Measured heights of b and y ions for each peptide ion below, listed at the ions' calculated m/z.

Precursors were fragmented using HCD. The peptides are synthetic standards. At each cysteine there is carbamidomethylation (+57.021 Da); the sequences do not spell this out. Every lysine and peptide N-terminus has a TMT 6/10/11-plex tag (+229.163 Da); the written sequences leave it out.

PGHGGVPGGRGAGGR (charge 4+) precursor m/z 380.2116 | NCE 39
175.119 230 y1
261.155 549 b3²⁺
262.144 80 y9³⁺
287.164 10 y6²⁺
289.162 80 y3
289.666 549 b4²⁺
315.675 30 y7²⁺
318.177 490 b5²⁺
327.223 20 b1
344.186 320 y8²⁺
360.199 50 y4
367.711 30 b6²⁺
378.867 30 y13³⁺
384.244 999 b2
392.712 999 y9²⁺
417.220 190 y5
442.246 40 y10²⁺
470.757 110 y11²⁺
499.268 470 y12²⁺
521.303 60 b3
567.797 10 y13²⁺
578.325 50 b4
596.308 30 y14²⁺
635.346 140 b5
672.360 20 b14²⁺
687.365 10 y8
734.415 20 b6
784.417 30 y9

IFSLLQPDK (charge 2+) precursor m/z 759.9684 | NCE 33
343.254 519 b1
376.276 859 y1
490.323 220 b2
577.355 280 b3
588.355 999 y3
690.439 350 b4
716.414 200 y4
803.523 380 b5
829.498 190 y5
931.581 420 b6
942.582 70 y6
1029.614 90 y7
1143.661 130 b8
1176.683 220 y8

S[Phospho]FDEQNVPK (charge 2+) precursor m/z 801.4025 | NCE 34
376.276 100 y1
397.169 70 b1
473.328 999 y2
572.397 80 y3
659.264 70 b3
686.440 60 y4
788.307 30 b4
814.498 40 y5
916.365 20 b5
943.541 70 y6
1030.408 40 b6
1058.568 20 y7
1129.476 30 b7
1205.636 20 y8

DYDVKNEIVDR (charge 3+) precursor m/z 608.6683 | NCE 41
175.119 999 y1
290.146 70 y2
345.197 260 b1
389.214 70 y3
502.298 180 y4
508.260 100 b2
540.310 230 b5²⁺
551.825 50 y7²⁺
597.332 290 b6²⁺
601.359 509 y8²⁺
623.287 719 b3
631.341 50 y5
658.872 40 y9²⁺
661.853 699 b7²⁺
718.395 180 b8²⁺
722.356 100 b4
740.404 270 y10²⁺
745.384 100 y6
767.930 50 b9²⁺
825.443 320 b10²⁺
1322.699 60 b7

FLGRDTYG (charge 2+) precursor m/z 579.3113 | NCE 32
239.103 360 y2
352.226 220 b4²⁺
377.239 340 b1
409.740 999 b5²⁺
460.264 200 b6²⁺
490.323 200 b2
541.795 260 b7²⁺
547.344 150 b3
668.300 150 y6
781.384 270 y7

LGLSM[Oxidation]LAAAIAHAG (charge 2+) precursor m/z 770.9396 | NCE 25
284.135 390 y3
343.254 40 b1
355.172 190 y4
468.257 60 y5
513.360 30 b3
539.294 30 y6
600.392 10 b4
610.331 30 y7
681.368 10 y8
697.905 689 b12²⁺
733.424 999 b13²⁺
747.427 10 b5
860.511 20 b6
931.548 30 b7
1002.586 50 b8
1073.623 90 b9
1186.707 130 b10
1198.625 10 y13
1257.744 250 b11

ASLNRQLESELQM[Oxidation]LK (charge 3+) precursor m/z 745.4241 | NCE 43
301.207 290 b1
376.276 999 y1
386.237 320 b5²⁺
388.239 290 b2
450.267 100 b6²⁺
489.360 400 y2
501.323 260 b3
506.809 50 b7²⁺
571.330 210 b8²⁺
614.846 100 b9²⁺
615.366 240 b4
636.395 40 y3
679.367 549 b10²⁺
735.909 180 b11²⁺
771.467 70 b5
799.939 210 b12²⁺
899.526 20 b6
1006.580 40 y6
1012.610 20 b7
1141.653 50 b8
1357.727 70 b10
1470.811 30 b11

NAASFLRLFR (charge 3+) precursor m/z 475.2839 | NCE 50
175.119 709 y1
322.187 170 y2
344.213 979 b1
352.732 10 y5²⁺
415.250 999 b2
426.266 20 y6²⁺
435.271 200 y3
469.782 10 y7²⁺
486.287 579 b3
495.290 20 b7²⁺
505.301 30 y8²⁺
573.319 330 b4
720.388 40 b5
833.472 20 b6

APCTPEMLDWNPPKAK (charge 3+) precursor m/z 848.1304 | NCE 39
301.207 480 b1
376.276 150 y1
398.260 20 b2
402.789 20 y3²⁺
447.313 110 y2
451.315 180 y4²⁺
499.842 999 y5²⁺
556.863 80 y6²⁺
558.291 110 b3
649.903 90 y7²⁺
659.338 330 b4
707.416 20 y8²⁺
804.571 60 y3
885.434 200 b6
901.624 220 y4
942.526 20 y12²⁺
998.676 390 y5
1016.474 90 b7
1112.719 50 y6
1129.558 30 b8
1244.585 110 b9
1413.825 10 y8
1544.708 20 b11

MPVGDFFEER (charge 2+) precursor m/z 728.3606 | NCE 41
175.119 989 y1
304.162 729 y2
361.211 809 b1
433.204 60 y3
458.263 100 b2
557.332 120 b3
580.273 70 y4
614.353 80 b4
727.341 999 y5
729.380 909 b5
842.368 40 y6
876.449 200 b6
899.389 180 y7
998.458 110 y8
1023.517 40 b7
1095.510 460 y9
1281.602 60 b9

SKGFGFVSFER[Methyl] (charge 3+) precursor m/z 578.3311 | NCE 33
189.135 999 y1
317.202 70 b1
337.734 180 b2²⁺
366.244 140 b3²⁺
439.779 210 b4²⁺
465.246 50 y3
468.289 210 b5²⁺
541.824 470 b6²⁺
552.278 180 y4
591.358 410 b7²⁺
634.874 549 b8²⁺
651.346 120 y5
708.408 200 b9²⁺
708.896 380 y10²⁺
772.929 519 b10²⁺
798.414 60 y6
855.436 170 y7
1059.526 100 y9

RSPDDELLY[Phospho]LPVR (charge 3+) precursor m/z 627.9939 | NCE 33
175.119 290 y1
237.155 30 b2²⁺
343.195 500 b4²⁺
371.240 140 y3
400.709 999 b5²⁺
420.723 50 y6²⁺
465.230 280 b6²⁺
477.265 30 y7²⁺
484.324 90 y4
521.772 230 b7²⁺
578.314 250 b8²⁺
699.829 350 b9²⁺
727.354 220 y5
756.371 170 b10²⁺
800.410 20 b5
804.897 30 b11²⁺
840.438 200 y6
854.431 40 b12²⁺
929.453 30 b6
953.522 90 y7
1082.565 160 y8
1197.592 100 y9

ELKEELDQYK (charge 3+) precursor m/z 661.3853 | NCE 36
359.213 230 b1
376.276 320 y1
415.281 90 b3²⁺
472.297 90 b2
479.802 190 b4²⁺
539.339 230 y2
544.324 470 b5²⁺
600.866 150 b6²⁺
658.379 999 b7²⁺
667.398 559 y3
722.408 240 b8²⁺
755.930 80 y8²⁺
782.425 210 y4
803.940 90 b9²⁺
812.472 170 y9²⁺
829.555 20 b3
895.509 160 y5
958.597 30 b4
1024.551 80 y6
1087.640 40 b5
1153.594 70 y7
1200.724 10 b6
1315.751 80 b7
1443.810 20 b8